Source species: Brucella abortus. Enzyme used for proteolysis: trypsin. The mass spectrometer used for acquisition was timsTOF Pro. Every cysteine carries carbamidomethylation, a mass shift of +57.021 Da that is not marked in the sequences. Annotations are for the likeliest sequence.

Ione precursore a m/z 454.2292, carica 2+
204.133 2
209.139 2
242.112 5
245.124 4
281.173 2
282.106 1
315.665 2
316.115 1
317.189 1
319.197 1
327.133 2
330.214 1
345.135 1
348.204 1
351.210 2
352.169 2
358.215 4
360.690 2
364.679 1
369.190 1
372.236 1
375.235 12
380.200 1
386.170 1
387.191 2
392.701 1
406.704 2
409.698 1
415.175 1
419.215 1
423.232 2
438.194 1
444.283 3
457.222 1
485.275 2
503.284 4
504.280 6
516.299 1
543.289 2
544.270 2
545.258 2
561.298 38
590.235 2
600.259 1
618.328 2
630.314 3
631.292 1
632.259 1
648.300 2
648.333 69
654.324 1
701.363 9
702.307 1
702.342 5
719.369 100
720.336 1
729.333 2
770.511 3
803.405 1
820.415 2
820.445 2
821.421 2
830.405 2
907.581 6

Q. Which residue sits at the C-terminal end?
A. It is arginine (R).

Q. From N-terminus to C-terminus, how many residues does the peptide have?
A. Length: 9 residues.

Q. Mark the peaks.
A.
| m/z | ion |
|---|---|
| 242.11 | b3-H2O+ |
| 245.12 | y2-NH3+ |
| 315.67 | y6-H2O++ |
| 375.24 | y3+ |
| 386.17 | b5-H2O+ |
| 387.19 | internal SGEI |
| 504.28 | y4+ |
| 543.29 | y5-H2O+ |
| 544.27 | y5-NH3+ |
| 561.30 | y5+ |
| 648.33 | y6+ |
| 701.36 | y7-H2O+ |
| 702.34 | y7-NH3+ |
| 719.37 | y7+ |
| 820.42 | y8+ |

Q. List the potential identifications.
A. STASGEISR
Reliability: 0.99

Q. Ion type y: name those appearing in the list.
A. y3, y4, y5, y6, y7 and y8.

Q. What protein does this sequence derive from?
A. Response regulator (BruAb1_1644, Q57BM0), residues 128 to 136.

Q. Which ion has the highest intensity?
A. m/z 719.369 is y7+: the last 7 residues (ASGEISR), charge 1+.

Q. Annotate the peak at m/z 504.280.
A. m/z 504.280, ion y4+, the last 4 residues (EISR), charge 1+.